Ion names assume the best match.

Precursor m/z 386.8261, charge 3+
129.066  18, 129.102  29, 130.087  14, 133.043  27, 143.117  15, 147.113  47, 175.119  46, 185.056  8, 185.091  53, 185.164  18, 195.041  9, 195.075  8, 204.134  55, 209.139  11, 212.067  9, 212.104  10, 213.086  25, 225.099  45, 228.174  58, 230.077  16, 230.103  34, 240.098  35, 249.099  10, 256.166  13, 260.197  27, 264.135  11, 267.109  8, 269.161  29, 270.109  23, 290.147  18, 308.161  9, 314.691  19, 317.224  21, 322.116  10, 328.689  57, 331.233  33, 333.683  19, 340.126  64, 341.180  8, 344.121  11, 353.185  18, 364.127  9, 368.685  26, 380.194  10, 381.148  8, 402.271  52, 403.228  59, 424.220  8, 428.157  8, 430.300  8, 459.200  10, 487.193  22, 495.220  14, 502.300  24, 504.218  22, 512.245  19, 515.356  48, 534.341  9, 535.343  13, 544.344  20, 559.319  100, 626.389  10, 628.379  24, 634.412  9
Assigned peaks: y2 (269.161), y4 (512.245), b2 (225.099), b3 (340.126), b4 (487.193), y3-H2O (380.194), y4-NH3 (495.220), b3-H2O (322.116), a4 (459.200), p-NH3^3 (381.148), imm C(cam) (133.043)
Top hit: SHDFC(cam)NEHL
Estimated confidence: strong
Calculated monoisotopic mass: 1157.4560 Da
Backbone bonds with an ion: 5 of 8
Source protein: Prostate and testis expressed 1 (PATE1, F7AWN0)
Taxon: Equus caballus
Observed mass: 1157.456 Da
Residues whose order the peaks leave open: S1-H2, N6-E7, H8-L9
Likely also present: DPGVLDR, charge 2, m/z 386.20; its peaks: y1 (175.119), b2 (213.086), b3 (270.109), y2 (290.147), y3 (403.228), y4 (502.300), y5 (559.319)

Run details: The sample derives from Equus caballus. Conditions of this sample: material: spermatozoa (semen pellet). The protein sample was treated with trypsin for digestion. Which instrument and fragmentation? Q Exactive HF and HCD.